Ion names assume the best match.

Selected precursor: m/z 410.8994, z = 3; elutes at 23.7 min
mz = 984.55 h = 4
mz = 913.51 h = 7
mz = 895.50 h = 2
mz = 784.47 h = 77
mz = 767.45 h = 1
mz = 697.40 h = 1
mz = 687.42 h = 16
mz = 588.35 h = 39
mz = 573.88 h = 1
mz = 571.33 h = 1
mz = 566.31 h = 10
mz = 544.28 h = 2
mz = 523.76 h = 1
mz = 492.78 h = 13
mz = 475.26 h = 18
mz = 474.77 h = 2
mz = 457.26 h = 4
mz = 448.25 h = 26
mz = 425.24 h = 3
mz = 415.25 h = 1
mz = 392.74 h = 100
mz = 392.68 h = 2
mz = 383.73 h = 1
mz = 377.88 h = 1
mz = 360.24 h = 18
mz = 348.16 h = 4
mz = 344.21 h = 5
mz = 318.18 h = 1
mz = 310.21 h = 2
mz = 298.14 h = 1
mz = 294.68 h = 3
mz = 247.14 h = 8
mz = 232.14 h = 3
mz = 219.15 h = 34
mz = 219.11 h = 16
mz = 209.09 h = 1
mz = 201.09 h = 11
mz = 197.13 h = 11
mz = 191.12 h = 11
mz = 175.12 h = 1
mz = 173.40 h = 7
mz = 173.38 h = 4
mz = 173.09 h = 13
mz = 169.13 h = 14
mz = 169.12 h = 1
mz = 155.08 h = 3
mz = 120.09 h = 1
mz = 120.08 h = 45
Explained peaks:
* 120.08 = immonium F
* 169.13 = internal-PV-CO
* 173.09 = internal-AE-CO
* 175.12 = y1
* 191.12 = internal-FA-CO
* 197.13 = internal-PV
* 201.09 = internal-AE
* 219.11 = internal-FA
* 219.15 = a2
* 232.14 = y2
* 247.14 = b2
* 294.68 = y5++
* 298.14 = internal-AEP
* 310.21 = internal-PVI
* 318.18 = b3
* 344.21 = y6++
* 348.16 = internal-FAE
* 360.24 = y3
* 377.88 = y10+++
* 383.73 = y7-H2O++
* 392.74 = y7++
* 425.24 = internal-PVID
* 448.25 = y8-H2O++
* 457.26 = y8++
* 475.26 = y4
* 492.78 = y9++
* 544.28 = b5
* 566.31 = y10++
* 588.35 = y5
* 687.42 = y6
* 767.45 = y7-NH3
* 784.47 = y7
* 895.50 = y8-H2O
* 913.51 = y8
* 984.55 = y9
Suggested sequence: VFAEPVIDKGR (prob. 0.99)
Monoisotopic mass: 1229.6768 Da; Error: -0.4 ppm; Backbone bonds with an ion: 10 of 10; Protein: Phosphoribosylaminoimidazole-succinocarboxamide synthase (purC2, A0A0D8FVF3); Position in protein: 38-48; Neutral mass: 1229.676 Da; Residues the ladder does not order: none

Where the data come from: Species: Ferrimicrobium acidiphilum DSM 19497. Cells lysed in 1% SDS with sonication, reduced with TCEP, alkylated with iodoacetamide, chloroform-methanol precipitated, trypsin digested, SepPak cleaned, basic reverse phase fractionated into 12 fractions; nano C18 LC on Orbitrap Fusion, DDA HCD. Recorded for this sample: run type: fraction series; strain: DSM 19497; material: cells; fraction: basic reverse phase fraction 08. Digestion was done with trypsin. Fragmentation was carried out by HCD, with Orbitrap Fusion as the instrument.